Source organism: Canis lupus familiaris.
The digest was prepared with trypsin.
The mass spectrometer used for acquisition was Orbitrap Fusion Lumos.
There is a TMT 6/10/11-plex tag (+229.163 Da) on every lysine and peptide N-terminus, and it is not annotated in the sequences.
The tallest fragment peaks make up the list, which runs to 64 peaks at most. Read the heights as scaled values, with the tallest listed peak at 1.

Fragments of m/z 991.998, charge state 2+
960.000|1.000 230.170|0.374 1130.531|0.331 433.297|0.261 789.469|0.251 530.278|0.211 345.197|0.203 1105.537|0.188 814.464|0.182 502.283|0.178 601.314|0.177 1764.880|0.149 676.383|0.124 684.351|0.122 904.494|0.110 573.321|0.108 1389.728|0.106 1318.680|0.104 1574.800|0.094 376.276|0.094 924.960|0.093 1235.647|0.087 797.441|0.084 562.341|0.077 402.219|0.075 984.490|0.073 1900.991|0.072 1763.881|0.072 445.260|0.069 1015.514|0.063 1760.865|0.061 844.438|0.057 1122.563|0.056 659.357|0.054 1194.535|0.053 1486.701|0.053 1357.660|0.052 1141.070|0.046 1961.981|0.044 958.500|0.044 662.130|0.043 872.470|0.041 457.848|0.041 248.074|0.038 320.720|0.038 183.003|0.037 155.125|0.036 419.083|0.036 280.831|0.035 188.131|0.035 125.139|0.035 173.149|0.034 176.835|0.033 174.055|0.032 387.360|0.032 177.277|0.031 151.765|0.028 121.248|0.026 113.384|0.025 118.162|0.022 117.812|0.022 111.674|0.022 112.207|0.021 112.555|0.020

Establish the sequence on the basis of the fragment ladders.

Given a precursor m/z of 991.998 and a charge of 2+, the neutral mass equals 1981.981 Da.

Start at 19.018 (water plus a proton) and follow the y series from the C-terminus:
y1 376.276: +357.258 = K(+229.16)
y2 433.297: +57.021 = G
y3 562.341: +129.044 = E
y4 676.383: +114.042 = N
y5 789.469: +113.086 = L/I
y6 904.494: +115.025 = D
y? 1122.563: +218.069 = perhaps A + M(+15.99), or M + S (order unknown)
y? 1235.647: +113.084 = L/I
MH+ - last y ion: 747.34 = a gap of unknown composition

b ladder from the N-terminus, baseline proton = 1.007:
b1 345.197: +344.190 = D with the terminal +229.16
b2 402.219: +57.022 = G
b3 530.278: +128.059 = Q
b4 601.314: +71.036 = A
b? 1194.535: +593.221 = a gap of unknown composition

Across the two ladders, b 601.314 to the complement of y 1235.647: 147.04 = M(+15.99)

These steps get as far as DGQAM(ox)L[218.069 Da]DLNEGK, leaving the gaps open. L is written for L/I.

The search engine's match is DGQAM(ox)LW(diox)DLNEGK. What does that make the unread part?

218.069 Da is W(diox), whose residues add up to 218.069.
Calculated mass 1981.982 Da; observed 1981.981 Da.

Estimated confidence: 90%
Ion assignments:
ion	m/z
intact tag	230.170
b1	345.197
y1	376.276
b2	402.219
y2	433.297
a3	502.283
b3	530.278
y3	562.341
a4	573.321
b4	601.314
y4-17	659.357
y4	676.383
b5-64	684.351
y5	789.469
b6-64	797.441
y6	904.494
p-64^2	960.000
y7-17	1105.537
y7	1122.563
b8-64	1130.531
b8	1194.535
y8	1235.647
y9-64	1318.680
b10-64	1357.660
y10-64	1389.728
b11-64	1486.701
y12-64	1574.800